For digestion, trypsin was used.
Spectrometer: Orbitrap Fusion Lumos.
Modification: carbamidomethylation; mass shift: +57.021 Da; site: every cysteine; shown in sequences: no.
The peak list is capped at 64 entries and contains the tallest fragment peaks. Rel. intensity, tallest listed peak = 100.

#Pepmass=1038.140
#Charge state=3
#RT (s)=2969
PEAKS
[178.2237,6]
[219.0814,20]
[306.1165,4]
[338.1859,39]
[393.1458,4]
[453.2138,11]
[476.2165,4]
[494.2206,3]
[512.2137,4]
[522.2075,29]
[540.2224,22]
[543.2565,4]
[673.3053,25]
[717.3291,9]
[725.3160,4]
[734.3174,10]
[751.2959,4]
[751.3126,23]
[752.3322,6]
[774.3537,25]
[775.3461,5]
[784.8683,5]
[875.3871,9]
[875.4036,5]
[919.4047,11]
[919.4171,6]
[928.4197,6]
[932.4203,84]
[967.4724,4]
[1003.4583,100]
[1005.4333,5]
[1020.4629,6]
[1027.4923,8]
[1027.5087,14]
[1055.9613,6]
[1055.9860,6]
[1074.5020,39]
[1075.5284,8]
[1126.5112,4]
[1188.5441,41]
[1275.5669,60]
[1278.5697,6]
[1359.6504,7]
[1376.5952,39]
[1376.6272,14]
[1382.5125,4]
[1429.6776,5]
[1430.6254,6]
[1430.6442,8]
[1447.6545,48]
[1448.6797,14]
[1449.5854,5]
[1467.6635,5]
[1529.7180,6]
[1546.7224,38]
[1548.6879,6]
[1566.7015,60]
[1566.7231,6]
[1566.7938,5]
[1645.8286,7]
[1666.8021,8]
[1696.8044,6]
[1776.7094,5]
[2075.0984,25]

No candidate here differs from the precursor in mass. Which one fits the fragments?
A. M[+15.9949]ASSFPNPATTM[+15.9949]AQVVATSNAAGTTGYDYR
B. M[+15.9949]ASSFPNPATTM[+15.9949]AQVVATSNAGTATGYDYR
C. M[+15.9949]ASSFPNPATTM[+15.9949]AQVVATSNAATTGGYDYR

Answer: A

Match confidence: almost certain, 99%
Peak assignments: 1003.4583 is y9; 932.4203 is y8; 1275.5669 is y12; 1566.7015 is b15; 1447.6545 is y14; 1188.5441 is y11; 1376.5952 is y13; 338.1859 is y2; 1074.5020 is y10; 1546.7224 is y15; 522.2075 is b5-18; 673.3053 is y5; 774.3537 is y6; 751.3126 is b7; 540.2224 is b5; 219.0814 is b2; 919.4047 is b9; 453.2138 is y3; 875.3871 is y7; 1645.8286 is y16; 1278.5697 is y25-17^2+; 1529.7180 is y15-17; 1020.4629 is b10; 1430.6254 is y14-17; 1548.6879 is b15-18; 1467.6635 is b14; 306.1165 is b3; 393.1458 is b4; 476.2165 is b5-64